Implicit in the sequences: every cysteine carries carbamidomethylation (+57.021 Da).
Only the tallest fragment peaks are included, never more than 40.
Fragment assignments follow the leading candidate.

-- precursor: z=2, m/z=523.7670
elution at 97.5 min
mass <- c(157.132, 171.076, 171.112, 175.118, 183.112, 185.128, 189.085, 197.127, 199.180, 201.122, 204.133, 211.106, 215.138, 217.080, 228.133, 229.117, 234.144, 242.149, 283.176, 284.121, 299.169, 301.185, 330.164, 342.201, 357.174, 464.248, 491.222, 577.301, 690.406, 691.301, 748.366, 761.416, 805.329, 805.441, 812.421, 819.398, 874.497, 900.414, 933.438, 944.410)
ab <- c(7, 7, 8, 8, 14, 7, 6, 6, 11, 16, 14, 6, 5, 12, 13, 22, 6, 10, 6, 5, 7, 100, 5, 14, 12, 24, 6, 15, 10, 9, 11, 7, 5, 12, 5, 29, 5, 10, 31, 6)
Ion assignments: 284.121 = y2, 748.366 = y6, 819.398 = y7, 933.438 = y8, 228.133 = b2, 299.169 = b3, 900.414 = b8, 330.164 = y5-18^2, 211.106 = b2-17, 242.149 = internal AAV
Leading candidate: LNAAVFFDK with a sodium ion in place of a proton (+21.982 Da) (unlocalised)
Estimated confidence: 90%
Precursor neutral mass: 1045.519 Da

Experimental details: Digested with trypsin. Acquisition details: instrument Q Exactive, fragmentation HCD.